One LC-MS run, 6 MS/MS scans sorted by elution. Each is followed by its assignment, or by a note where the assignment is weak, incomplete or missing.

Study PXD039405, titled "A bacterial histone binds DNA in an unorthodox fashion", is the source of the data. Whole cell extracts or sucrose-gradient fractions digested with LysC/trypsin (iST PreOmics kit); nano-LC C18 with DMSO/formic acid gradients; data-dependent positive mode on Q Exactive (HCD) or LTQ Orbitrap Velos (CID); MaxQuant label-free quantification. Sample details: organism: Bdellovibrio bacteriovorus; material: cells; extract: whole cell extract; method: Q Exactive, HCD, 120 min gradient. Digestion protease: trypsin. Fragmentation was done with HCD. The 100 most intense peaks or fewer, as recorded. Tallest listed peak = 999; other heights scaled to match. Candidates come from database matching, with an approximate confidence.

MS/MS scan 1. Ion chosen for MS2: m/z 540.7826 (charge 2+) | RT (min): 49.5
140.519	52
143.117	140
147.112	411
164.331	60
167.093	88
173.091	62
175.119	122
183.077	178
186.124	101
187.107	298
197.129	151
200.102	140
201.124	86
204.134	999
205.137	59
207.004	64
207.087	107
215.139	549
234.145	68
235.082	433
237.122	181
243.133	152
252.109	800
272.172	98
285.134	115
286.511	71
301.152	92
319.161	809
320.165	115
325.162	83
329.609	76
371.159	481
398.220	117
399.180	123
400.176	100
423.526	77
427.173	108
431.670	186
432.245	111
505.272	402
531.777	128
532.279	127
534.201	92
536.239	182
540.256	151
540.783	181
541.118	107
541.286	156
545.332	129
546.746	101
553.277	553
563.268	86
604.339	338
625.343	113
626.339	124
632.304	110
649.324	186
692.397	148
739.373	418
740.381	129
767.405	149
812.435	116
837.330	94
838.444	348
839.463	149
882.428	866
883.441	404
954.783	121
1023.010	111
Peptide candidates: {"HNHFLLN(deam)GK": "firm, 99%"}
PTMs: deamidation on N7; Residues whose order the peaks leave open: H1-N2
Interpreted peaks:
ion	m/z
y1	147.11
y2-H2O	186.12
y2-NH3	187.11
y2	204.13
y2 isotope	205.14
b2-NH3	235.08
b2	252.11
int(HF)	285.13
y3-H2O	301.15
y3	319.16
y3 isotope	320.17
b5++	325.16
b3-H2O	371.16
int(HFL)	398.22
int(NHF)	399.18
y4	432.25
parent-H2O++	531.78
parent-H2O++ isotope	532.28
b4	536.24
parent++	540.78
parent++ isotope	541.29
y5	545.33
b5	649.32
y6	692.40
y7-NH3	812.44

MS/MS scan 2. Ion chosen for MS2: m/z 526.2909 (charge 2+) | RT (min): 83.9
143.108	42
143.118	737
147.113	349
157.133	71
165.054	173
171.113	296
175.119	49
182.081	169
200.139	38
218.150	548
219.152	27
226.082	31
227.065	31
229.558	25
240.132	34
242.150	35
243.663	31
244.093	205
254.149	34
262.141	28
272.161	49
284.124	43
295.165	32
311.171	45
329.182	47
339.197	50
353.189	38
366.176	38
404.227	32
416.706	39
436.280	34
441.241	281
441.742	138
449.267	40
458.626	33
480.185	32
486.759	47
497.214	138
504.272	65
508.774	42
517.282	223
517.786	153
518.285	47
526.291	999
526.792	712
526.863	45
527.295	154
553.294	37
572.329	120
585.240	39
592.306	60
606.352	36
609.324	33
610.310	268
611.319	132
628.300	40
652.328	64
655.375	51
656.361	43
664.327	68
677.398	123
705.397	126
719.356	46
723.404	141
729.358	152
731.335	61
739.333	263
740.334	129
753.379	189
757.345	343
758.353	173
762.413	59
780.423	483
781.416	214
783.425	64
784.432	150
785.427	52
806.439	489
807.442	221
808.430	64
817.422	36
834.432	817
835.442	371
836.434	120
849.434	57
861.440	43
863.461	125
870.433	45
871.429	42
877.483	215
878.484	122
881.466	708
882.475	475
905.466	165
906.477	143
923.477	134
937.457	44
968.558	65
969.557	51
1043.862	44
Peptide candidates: {"GLTGLGLAEAK, carrying a sodium ion in place of a proton (+21.982 Da) at an undetermined site": "good, 90%"}
Interpreted peaks:
ion	m/z
a2	143.12
y1	147.11
b2	171.11
y2-H2O	200.14
y2	218.15
y2 isotope	219.15
int(GLA)	242.15
b3-H2O	254.15
b3	272.16
b4-H2O	311.17
b4	329.18
y9++	441.24
y9++ isotope	441.74
parent-H2O++	517.28
parent-H2O++ isotope	517.79
parent-H2O++ 2nd isotope	518.29
parent++	526.29
parent++ isotope	526.79
parent++ 2nd isotope	527.30
y5	553.29
y6-H2O	592.31
y6	610.31
y6 isotope	611.32
y7-H2O	705.40
y7	723.40
y8-H2O	762.41
y8	780.42
a9	806.44
a9 isotope	807.44
b9	834.43
b9 isotope	835.44
y9-H2O	863.46
y9	881.47
y9 isotope	882.48
b10	905.47

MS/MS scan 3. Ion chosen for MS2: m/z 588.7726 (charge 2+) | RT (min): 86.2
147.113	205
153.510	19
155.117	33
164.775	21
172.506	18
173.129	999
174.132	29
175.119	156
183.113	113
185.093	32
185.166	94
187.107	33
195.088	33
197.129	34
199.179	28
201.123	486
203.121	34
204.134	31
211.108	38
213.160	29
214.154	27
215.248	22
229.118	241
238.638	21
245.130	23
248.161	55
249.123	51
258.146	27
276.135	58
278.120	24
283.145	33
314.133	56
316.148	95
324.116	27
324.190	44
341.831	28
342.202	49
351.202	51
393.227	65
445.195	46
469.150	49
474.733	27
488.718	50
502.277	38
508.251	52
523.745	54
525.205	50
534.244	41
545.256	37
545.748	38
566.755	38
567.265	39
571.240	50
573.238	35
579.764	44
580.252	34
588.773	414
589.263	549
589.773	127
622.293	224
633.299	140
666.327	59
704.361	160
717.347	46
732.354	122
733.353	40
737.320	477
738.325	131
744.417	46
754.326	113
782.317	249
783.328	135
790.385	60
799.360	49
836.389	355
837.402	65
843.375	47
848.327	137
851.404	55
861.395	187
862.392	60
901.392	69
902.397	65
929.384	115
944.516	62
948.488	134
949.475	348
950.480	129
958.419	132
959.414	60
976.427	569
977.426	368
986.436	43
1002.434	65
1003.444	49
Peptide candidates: {"SLDEVSEFTK plus a sodium ion in place of a proton (+21.982 Da), site not determined": "good, 90%"}
Interpreted peaks:
ion	m/z
y1	147.11
a2	173.13
a2 isotope	174.13
b2-H2O	183.11
int(VS)	187.11
b2	201.12
int(LD)	229.12
y2	248.16
int(FT)	249.12
b3	316.15
b4	445.20
y8++	488.72
y9++	545.26
parent-H2O++	579.76
parent++	588.77
y6	732.35
y6 isotope	733.35
a7	754.33
b7	782.32
y7	861.40
y7 isotope	862.39
a8	901.39
a8 isotope	902.40
b8	929.38
y8-H2O	958.42
y8-H2O isotope	959.41
y8	976.43
y8 isotope	977.43

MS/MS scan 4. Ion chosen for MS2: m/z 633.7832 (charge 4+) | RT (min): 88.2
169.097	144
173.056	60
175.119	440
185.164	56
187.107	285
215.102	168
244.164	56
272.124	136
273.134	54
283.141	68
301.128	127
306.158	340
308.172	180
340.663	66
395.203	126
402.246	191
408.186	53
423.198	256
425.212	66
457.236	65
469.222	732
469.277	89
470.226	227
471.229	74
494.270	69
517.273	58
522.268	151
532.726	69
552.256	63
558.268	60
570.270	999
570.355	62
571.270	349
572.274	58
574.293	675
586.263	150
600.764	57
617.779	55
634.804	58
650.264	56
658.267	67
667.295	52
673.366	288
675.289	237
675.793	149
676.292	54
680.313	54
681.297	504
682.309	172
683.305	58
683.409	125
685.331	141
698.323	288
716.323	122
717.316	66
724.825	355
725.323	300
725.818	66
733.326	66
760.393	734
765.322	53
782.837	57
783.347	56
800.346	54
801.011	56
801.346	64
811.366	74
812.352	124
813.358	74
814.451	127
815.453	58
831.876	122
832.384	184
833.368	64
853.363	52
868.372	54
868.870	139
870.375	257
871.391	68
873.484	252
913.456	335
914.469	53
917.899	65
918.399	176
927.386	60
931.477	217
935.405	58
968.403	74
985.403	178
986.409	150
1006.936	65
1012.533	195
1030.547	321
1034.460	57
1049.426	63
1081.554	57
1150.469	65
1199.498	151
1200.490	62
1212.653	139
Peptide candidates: {"VDGLHYFSDNK(cam)DVDGDQTYMR": "fair, 75%", "something unlisted": "speculative, 25%"}
Interpreted peaks:
ion	m/z
int(DG)	173.06
y1	175.12
a2	187.11
b2	215.10
b3	272.12
int(HY-CO)	273.13
int(HY)	301.13
y2	306.16
int(GLH)	308.17
y5-H2O++	340.66
int(DGLH)	423.20
y3	469.22
y3 isotope	470.23
y3 2nd isotope	471.23
a5	494.27
b5	522.27
y4-H2O	552.26
y4	570.27
y4 isotope	571.27
y4 2nd isotope	572.27
y5-H2O	680.31
y5-NH3	681.30
b6	685.33
y5	698.32
b12++	724.83
b12++ isotope	725.32
b12++ 2nd isotope	725.82
b14++	831.88
b14++ isotope	832.38
y7	870.38
b16++	917.90
y8	985.40
y8 isotope	986.41
b9	1034.46
y10	1199.50

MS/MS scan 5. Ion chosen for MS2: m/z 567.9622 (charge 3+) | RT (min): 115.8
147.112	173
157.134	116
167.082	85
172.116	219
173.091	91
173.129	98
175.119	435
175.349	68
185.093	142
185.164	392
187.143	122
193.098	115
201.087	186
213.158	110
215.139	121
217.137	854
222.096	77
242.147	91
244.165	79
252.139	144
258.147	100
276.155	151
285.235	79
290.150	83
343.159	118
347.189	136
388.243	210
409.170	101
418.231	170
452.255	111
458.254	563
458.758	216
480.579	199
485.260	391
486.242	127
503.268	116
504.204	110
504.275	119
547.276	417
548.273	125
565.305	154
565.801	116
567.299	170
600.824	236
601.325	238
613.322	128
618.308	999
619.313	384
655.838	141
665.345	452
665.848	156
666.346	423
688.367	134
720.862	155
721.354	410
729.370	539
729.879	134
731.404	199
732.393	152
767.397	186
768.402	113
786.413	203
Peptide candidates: {"SPTIVDATANLAEAAEK with an M+1 precursor": "firm, 99%"}
PTMs: none; Residues whose order the peaks leave open: S1-P2, T3-D6, A7-N10
Interpreted peaks:
ion	m/z
y1	147.11
b2-H2O	167.08
b2	185.09
a3	258.15
y2	276.16
y3	347.19
y4	418.23
y5	547.28
b6	613.32
y6	618.31
y6 isotope	619.31
y7	731.40
b8-H2O	767.40
b8-H2O isotope	768.40

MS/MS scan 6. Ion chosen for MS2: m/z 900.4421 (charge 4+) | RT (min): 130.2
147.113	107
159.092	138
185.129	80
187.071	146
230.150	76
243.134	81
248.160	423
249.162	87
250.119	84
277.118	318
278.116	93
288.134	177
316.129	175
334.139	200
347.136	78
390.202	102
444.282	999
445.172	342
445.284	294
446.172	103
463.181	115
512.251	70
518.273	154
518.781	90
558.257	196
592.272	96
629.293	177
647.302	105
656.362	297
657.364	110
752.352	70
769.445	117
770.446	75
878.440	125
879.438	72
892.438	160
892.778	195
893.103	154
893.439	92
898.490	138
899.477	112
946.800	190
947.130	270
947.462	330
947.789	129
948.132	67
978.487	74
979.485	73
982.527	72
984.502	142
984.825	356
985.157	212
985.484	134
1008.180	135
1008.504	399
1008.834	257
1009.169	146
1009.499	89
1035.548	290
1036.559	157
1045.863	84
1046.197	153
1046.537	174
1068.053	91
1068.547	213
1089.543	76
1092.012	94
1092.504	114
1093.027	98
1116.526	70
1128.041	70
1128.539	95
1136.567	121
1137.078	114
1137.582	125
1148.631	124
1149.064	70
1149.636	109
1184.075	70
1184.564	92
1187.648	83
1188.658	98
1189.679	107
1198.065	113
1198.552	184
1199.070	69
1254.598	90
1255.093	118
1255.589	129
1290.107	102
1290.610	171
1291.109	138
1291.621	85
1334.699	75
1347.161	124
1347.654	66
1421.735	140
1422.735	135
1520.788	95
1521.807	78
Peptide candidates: {"EGFELALYSTSQHGDGSLANVSWLHELPDPVTK with an M+1 precursor": "fair, 75%", "EGFELALYSTSQ(deam)HGDGSLANVSWLHELPDPVTK": "speculative, 5%", "EGFELALYSTSQHGDGSLAN(deam)VSWLHELPDPVTK": "speculative, 5%"}
Interpreted peaks, assuming the first:
ion	m/z
y1	147.11
immonium W	159.09
int(LA)	185.13
b2	187.07
y2-H2O	230.15
int(EL)	243.13
y2	248.16
y2 isotope	249.16
int(FE)	277.12
b3-H2O	316.13
b3	334.14
int(FEL)	390.20
y4	444.28
b4-H2O	445.17
y4 isotope	445.28
b4-H2O isotope	446.17
b4	463.18
y9++	518.27
b5-H2O	558.26
b6-H2O	629.29
b6	647.30
y6	656.36
y6 isotope	657.36
b14-NH3++	752.35
y7	769.45
y7 isotope	770.45
y25+++	892.44
y25+++ isotope	892.78
y8	898.49
y26+++	946.80
y26+++ isotope	947.13
y26+++ 2nd isotope	947.46
y26+++ 3rd isotope	947.79
y27+++	984.50
y28+++	1008.18
y9	1035.55
y9 isotope	1036.56
y29+++	1045.86
y29+++ isotope	1046.20
y29+++ 2nd isotope	1046.54
y20++	1068.05
y20++ isotope	1068.55
y21++	1136.57
y21++ isotope	1137.08
y21++ 2nd isotope	1137.58
y10	1148.63
y10 isotope	1149.64
b11	1198.55
y11	1334.70
y12	1421.74
y12 isotope	1422.74
y13	1520.79